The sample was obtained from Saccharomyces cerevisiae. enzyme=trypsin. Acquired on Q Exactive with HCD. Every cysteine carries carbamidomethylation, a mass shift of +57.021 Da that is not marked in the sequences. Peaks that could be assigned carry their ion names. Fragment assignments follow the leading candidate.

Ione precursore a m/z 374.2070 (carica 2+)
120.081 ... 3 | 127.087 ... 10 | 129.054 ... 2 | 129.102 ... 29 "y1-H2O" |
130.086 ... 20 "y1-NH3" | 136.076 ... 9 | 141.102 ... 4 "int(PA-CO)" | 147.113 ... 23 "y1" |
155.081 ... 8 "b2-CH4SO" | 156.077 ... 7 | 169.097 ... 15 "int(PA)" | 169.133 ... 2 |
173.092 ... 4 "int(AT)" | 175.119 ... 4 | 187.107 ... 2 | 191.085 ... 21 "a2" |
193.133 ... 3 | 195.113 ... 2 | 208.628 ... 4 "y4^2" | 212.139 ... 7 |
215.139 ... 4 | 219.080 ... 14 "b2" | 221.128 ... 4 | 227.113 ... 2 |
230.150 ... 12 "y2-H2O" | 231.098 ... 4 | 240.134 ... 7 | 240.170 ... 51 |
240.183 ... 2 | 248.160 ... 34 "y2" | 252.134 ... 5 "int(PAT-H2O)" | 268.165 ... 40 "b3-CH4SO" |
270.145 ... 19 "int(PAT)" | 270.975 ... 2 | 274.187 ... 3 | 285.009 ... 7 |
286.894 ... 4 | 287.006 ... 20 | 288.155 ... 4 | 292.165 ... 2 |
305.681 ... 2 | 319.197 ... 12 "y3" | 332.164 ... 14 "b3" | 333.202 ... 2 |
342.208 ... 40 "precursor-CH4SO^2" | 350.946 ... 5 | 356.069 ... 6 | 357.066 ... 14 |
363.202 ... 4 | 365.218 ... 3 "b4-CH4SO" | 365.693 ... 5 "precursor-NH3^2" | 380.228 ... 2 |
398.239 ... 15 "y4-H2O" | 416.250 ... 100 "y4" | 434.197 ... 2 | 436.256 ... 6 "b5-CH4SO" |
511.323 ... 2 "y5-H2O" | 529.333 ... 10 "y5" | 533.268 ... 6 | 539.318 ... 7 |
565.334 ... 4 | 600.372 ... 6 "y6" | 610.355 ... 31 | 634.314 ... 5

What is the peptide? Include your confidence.
M(ox)AIPATK
Match probability: 0.99

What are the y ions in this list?
y1, y2, y3, y4, y5 and y6.